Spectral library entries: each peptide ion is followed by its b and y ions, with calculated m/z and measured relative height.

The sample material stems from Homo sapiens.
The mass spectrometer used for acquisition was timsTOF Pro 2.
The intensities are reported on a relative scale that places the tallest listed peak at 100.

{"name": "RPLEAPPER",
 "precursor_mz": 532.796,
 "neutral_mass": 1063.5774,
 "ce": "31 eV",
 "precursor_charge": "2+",
 "Mz": [496.288, 498.267, 567.325, 569.304, 698.347, 811.431, 890.473, 908.484],
 "I": [49, 85, 100, 76, 47, 58, 40, 68],
 "annotation": ["b4", "y4", "b5", "y5", "y6", "y7", "b8", "y8"]}

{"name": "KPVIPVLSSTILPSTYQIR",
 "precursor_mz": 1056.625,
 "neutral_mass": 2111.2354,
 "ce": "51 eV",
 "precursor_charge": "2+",
 "Mz": [325.223, 438.307, 535.360, 579.325, 634.429, 680.373, 747.513, 864.457, 977.541, 1022.624, 1090.625, 1191.673, 1278.705, 1365.737, 1674.943],
 "I": [38, 100, 31, 30, 16, 34, 20, 13, 16, 18, 22, 14, 23, 11, 8],
 "annotation": ["b3", "b4", "b5", "y4", "b6", "y5", "b7", "y7", "y8", "b10", "y9", "y10", "y11", "y12", "y15"]}

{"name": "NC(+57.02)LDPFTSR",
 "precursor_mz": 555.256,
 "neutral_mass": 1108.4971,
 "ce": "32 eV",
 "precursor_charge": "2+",
 "Mz": [388.165, 510.267, 607.320, 722.347, 835.431, 995.461],
 "I": [42, 96, 100, 73, 40, 29],
 "annotation": ["b3", "y4", "y5", "y6", "y7", "y8"]}

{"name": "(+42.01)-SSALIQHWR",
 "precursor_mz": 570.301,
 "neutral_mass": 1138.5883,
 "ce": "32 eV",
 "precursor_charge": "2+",
 "Mz": [288.119, 626.316, 642.346, 739.400, 852.484, 965.484],
 "I": [100, 60, 95, 59, 25, 59],
 "annotation": ["b3", "y4", "b6", "y5", "y6", "b8"]}

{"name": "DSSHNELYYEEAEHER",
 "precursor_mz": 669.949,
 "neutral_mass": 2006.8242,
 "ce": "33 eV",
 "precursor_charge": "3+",
 "Mz": [441.220, 531.728, 541.200, 555.230, 570.263, 641.300, 670.243, 770.343, 783.327, 784.313, 899.385, 946.390, 1062.449, 1109.453, 1225.512, 1238.496],
 "I": [64, 71, 62, 78, 41, 61, 59, 31, 100, 34, 68, 63, 14, 52, 35, 26],
 "annotation": ["y3", "y8++", "b5", "b9++", "y4", "y5", "b6", "y6", "b7", "b13++", "y7", "b8", "y8", "b9", "y9", "b10"]}

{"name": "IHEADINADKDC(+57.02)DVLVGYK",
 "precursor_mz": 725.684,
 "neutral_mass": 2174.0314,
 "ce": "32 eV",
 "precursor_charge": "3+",
 "Mz": [251.150, 310.176, 367.198, 380.193, 451.230, 466.266, 566.257, 579.350, 678.419, 748.856, 749.317, 793.384, 793.445, 798.852, 805.398, 855.394, 864.421, 898.430, 953.476, 962.951, 979.448, 1031.481, 1068.503, 1107.543],
 "I": [51, 48, 100, 53, 43, 50, 45, 64, 32, 61, 68, 46, 32, 40, 44, 48, 52, 74, 22, 58, 21, 40, 36, 44],
 "annotation": ["b2", "y2", "y3", "b3", "b4", "y4", "b5", "y5", "y6", "y13++", "b13++", "b7", "y7", "b14++", "y14++", "b15++", "b8", "y16++", "y8", "y17++", "b9", "y18++", "y9", "b10"]}

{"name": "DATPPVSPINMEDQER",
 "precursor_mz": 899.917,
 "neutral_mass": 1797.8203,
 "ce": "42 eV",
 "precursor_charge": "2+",
 "Mz": [385.172, 432.220, 581.293, 668.325, 676.290, 921.373, 1131.510, 1218.542, 1414.663, 1511.716],
 "I": [60, 57, 100, 61, 97, 61, 58, 64, 49, 31],
 "annotation": ["b4", "y3", "b6", "b7", "y5", "y7", "y9", "y10", "y12", "y13"]}

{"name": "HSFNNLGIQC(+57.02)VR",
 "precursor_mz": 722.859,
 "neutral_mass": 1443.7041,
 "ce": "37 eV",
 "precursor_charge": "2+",
 "Mz": [372.167, 486.210, 562.277, 713.337, 732.382, 770.358, 845.466, 959.509, 1011.501, 1073.552, 1220.620, 1307.652],
 "I": [36, 41, 51, 53, 100, 66, 44, 92, 42, 45, 54, 47],
 "annotation": ["b3", "b4", "y4", "b6", "y6", "b7", "y7", "y8", "b9", "y9", "y10", "y11"]}

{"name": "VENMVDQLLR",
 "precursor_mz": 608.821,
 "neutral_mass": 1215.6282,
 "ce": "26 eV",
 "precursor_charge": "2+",
 "Mz": [229.118, 288.203, 343.161, 401.287, 474.202, 529.346, 573.270, 644.373, 688.297, 743.441, 874.482, 988.524, 1117.567],
 "I": [56, 48, 29, 81, 58, 45, 39, 47, 37, 100, 35, 27, 39],
 "annotation": ["b2", "y2", "b3", "y3", "b4", "y4", "b5", "y5", "b6", "y6", "y7", "y8", "y9"]}

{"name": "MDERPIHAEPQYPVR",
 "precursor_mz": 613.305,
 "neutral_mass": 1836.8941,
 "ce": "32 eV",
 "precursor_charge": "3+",
 "Mz": [371.240, 380.211, 440.211, 475.729, 532.218, 534.303, 540.251, 588.777, 629.271, 652.806, 653.849, 662.362, 731.899, 742.355, 759.415, 796.421, 853.934, 879.414, 888.457, 959.495, 1079.494, 1467.669],
 "I": [17, 26, 100, 29, 31, 31, 20, 17, 20, 25, 16, 18, 28, 42, 43, 9, 13, 12, 38, 17, 24, 11],
 "annotation": ["y3", "y6++", "b7++", "b8++", "b4", "y4", "b9++", "b10++", "b5", "b11++", "y11++", "y5", "y12++", "b6", "y6", "y13++", "y14++", "b7", "y7", "y8", "b9", "b12"]}

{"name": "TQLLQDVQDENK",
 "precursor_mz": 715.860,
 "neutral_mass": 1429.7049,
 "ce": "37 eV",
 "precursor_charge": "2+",
 "Mz": [230.114, 261.156, 343.198, 390.198, 456.282, 505.225, 584.340, 633.284, 699.367, 732.352, 798.436, 847.379, 926.494, 975.438, 1088.522, 1170.564, 1201.606],
 "I": [55, 23, 55, 12, 15, 34, 28, 38, 9, 27, 20, 46, 25, 100, 46, 18, 77],
 "annotation": ["b2", "y2", "b3", "y3", "b4", "y4", "b5", "y5", "b6", "y6", "b7", "y7", "b8", "y8", "y9", "b10", "y10"]}

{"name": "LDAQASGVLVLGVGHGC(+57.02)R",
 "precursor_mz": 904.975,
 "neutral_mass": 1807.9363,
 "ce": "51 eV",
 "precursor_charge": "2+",
 "Mz": [300.155, 335.150, 392.171, 643.305, 742.341, 742.373, 855.425, 954.494, 954.525, 1067.578, 1067.609, 1166.646, 1223.668, 1310.700],
 "I": [53, 68, 92, 44, 30, 64, 91, 34, 50, 48, 43, 70, 40, 100],
 "annotation": ["b3", "y2", "y3", "b7", "y7", "b8", "y8", "y9", "b10", "y10", "b11", "y11", "y12", "y13"]}

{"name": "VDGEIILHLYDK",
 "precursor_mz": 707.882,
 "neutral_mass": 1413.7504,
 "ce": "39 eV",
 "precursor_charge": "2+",
 "Mz": [215.103, 401.167, 425.203, 514.251, 538.287, 627.335, 675.346, 740.419, 788.430, 877.478, 901.514, 1014.598, 1143.641, 1153.625, 1200.662, 1268.652, 1315.689],
 "I": [53, 20, 23, 34, 10, 18, 100, 25, 78, 40, 47, 22, 15, 33, 23, 3, 28],
 "annotation": ["b2", "b4", "y3", "b5", "y4", "b6", "y5", "b7", "y6", "b8", "y7", "y8", "y9", "b10", "y10", "b11", "y11"]}